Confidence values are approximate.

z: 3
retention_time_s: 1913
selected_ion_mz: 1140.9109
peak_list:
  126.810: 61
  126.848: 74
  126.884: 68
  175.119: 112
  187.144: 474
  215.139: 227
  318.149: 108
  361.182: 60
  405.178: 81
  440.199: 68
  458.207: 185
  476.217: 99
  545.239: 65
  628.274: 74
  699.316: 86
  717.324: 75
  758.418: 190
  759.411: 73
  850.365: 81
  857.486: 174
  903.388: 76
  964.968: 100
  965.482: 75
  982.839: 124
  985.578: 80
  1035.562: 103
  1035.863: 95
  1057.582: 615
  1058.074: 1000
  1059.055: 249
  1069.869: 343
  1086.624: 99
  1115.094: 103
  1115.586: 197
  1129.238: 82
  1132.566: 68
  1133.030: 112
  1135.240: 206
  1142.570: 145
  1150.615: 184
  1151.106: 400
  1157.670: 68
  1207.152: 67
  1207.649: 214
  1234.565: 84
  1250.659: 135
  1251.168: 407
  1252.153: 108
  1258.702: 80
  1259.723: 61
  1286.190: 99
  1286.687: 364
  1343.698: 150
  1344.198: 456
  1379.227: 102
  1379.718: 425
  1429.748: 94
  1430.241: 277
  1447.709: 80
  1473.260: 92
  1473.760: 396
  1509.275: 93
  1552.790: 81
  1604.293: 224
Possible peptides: {"TICSASTADASIADPSKLANC[+71.0371]ATATKVGNLIGER": 0.65}
Precursor neutral mass: 3419.711 Da
Assigned peaks:
175.119 y1
187.144 a2
215.139 b2
318.149 b3
361.182 y3
405.178 b4
458.207 b5-H2O
476.217 b5
545.239 b6-H2O
717.324 b8-H2O
758.418 y7
850.365 b9
857.486 y8
903.388 b10-H2O
985.578 y9
1057.582 y20²⁺
1086.624 y10
1115.094 y21²⁺
1115.586 y21²⁺+i
1135.240 parent-NH3³⁺
1150.615 y22²⁺
1157.670 y11
1207.152 y23²⁺
1250.659 y24²⁺
1258.702 y12
1286.190 y25²⁺
1343.698 y26²⁺
1344.198 y26²⁺+i
1379.227 y27²⁺
1429.748 y28²⁺
1430.241 y28²⁺+i
1473.260 y29²⁺

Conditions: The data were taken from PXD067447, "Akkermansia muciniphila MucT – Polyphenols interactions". Sample from Akkermansia muciniphila ATCC BAA-835. Sample details: strain: MucT (ATCC BAA-835); material: cells; medium: basal medium; treatment: vehicle control; time: 21 h. The protease here was trypsin. These are HCD spectra acquired on Orbitrap Exploris 480.